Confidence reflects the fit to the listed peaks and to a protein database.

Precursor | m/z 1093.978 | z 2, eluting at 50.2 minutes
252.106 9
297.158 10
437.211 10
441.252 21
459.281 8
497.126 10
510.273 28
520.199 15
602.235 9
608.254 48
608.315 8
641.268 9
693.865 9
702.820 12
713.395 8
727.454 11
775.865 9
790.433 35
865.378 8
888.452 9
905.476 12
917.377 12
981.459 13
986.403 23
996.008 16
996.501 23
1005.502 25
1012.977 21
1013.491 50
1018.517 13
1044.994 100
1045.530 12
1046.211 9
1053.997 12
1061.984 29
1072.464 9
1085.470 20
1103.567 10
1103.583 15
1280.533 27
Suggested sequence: GAGVRS(+79.97)PPDS(+79.97)PTDALM(+15.99)QLAK
Posterior probability: 90%
Alternative assignments: -
PTMs: phosphorylation on S6, phosphorylation on S10 and oxidation on M16
Chemical formula: C85H145N25O36P2S
Calculated monoisotopic mass: 2185.9480 Da
Intensity explained: 43%
Bonds covered: 5 of 19
From protein: Isoform 2 of Talin-1 (TLN1, Q9Y490-2)
Taxon: Homo sapiens
Neutral mass: 2185.941 Da
Order taken from the database: G1-R5, P7-D9, P11-T12, D13-K20
Ions assigned: y8 (905.48); y10 (1103.58); b5 (441.25); b6 (608.25); b9 (917.38); y8-NH3 (888.45); b6-H3PO4 (510.27); b10-H3PO4 (986.40); parent-H3PO4(2+) (1044.99); parent-CH4SO(2+) (1061.98); parent-NH3(2+) (1085.47)

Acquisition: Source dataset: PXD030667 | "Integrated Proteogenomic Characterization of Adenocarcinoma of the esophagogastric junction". Taxon: Homo sapiens. Tissue ground in liquid nitrogen, Triton X-100 lysis, TCA precipitation, trypsin digestion; IMAC phosphopeptide enrichment for phosphoproteome; nanoElute nanoLC on 25 cm C18 column, timsTOF Pro in PASEF mode. Digestion of the proteins employed trypsin.